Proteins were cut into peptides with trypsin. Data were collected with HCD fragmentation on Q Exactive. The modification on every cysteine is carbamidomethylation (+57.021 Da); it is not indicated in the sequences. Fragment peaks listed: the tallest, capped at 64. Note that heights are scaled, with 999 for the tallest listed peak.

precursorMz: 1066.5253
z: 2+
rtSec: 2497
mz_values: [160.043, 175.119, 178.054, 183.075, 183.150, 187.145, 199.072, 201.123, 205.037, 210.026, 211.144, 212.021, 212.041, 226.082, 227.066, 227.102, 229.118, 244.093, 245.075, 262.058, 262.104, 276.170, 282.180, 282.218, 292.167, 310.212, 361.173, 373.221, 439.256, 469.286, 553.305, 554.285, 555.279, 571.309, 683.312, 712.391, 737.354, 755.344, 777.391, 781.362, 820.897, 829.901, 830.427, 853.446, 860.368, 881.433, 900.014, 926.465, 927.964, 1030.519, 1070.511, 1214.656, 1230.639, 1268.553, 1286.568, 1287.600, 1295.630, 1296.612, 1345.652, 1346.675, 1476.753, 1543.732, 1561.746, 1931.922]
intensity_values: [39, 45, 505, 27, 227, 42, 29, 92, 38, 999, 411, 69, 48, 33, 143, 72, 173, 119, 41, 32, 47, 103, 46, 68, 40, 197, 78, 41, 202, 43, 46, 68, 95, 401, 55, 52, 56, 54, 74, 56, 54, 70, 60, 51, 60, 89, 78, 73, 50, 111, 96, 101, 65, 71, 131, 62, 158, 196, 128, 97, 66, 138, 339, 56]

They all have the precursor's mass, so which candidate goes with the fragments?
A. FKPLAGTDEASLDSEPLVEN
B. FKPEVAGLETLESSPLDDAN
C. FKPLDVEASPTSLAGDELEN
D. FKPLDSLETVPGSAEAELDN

FKPLAGTDEASLDSEPLVEN, listed as A. The b and y ions that match come to 12 for A, 2 for B, 3 for C and 3 for D.

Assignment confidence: 0.99
Fragment annotation:
244.093 → y2-H2O
245.075 → y2-NH3
262.104 → y2
276.170 → b2
282.180 → int PLA
310.212 → int PLV
361.173 → y3
373.221 → b3
439.256 → int EPLV
469.286 → b4-NH3
553.305 → y5-H2O
554.285 → y5-NH3
555.279 → int PLAGTD
571.309 → y5
683.312 → y6-NH3
781.362 → b15 2+
820.897 → b16-H2O 2+
829.901 → b16 2+
830.427 → b8
1030.519 → b10
1230.639 → b12
1345.652 → b13
1543.732 → b15-H2O
1561.746 → b15